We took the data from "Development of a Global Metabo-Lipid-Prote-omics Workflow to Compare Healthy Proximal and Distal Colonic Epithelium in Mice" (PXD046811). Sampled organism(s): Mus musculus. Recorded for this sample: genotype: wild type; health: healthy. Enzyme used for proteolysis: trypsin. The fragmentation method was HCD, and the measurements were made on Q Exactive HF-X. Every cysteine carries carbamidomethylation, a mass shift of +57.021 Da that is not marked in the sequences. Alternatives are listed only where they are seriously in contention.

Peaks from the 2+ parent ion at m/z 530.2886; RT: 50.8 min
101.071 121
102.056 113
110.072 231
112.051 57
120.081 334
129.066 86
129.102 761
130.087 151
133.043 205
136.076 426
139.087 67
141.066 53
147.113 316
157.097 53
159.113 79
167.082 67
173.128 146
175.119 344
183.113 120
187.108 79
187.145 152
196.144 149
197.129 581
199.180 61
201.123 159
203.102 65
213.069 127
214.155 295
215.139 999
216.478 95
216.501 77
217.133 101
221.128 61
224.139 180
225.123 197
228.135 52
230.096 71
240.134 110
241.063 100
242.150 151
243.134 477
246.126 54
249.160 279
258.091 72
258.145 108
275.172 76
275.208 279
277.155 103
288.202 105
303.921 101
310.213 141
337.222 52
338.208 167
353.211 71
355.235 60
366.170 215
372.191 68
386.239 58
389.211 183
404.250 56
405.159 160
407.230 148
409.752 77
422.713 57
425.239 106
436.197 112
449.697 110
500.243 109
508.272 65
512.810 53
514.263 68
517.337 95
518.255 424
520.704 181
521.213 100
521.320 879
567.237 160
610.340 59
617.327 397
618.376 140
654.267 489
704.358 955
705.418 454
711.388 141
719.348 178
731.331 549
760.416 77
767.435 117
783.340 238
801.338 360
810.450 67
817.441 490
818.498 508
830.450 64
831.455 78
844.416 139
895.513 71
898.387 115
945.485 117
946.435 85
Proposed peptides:
- ELLSVENQK - 99%
Mods: none
Molecular formula: C45H78N12O17
Mass error: +1.8 ppm
Intensity explained: 33%
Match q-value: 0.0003
Protein match: CAP-Gly domain-containing linker protein 1 (Clip1, Q922J3)
Location: 1095-1103
Stretches of unproven order: E1-L2
Annotation:
101.071,Imm-Q
102.056,a1
129.102,y1-H2O
130.087,y1-NH3
147.113,y1
215.139,a2
225.123,b2-H2O
243.134,b2
258.145,y2-NH3
275.172,y2
338.208,b3-H2O
372.191,y3-NH3
389.211,y3
425.239,b4-H2O
500.243,y4-H2O
518.255,y4
617.327,y5
704.358,y6
817.441,y7
Probable co-eluting peptide: QLLSTLEKK [z=2] - b2 242.150, y2 275.208, b3 355.235, y3 404.250, y4 517.337, y6 705.418, y7 818.498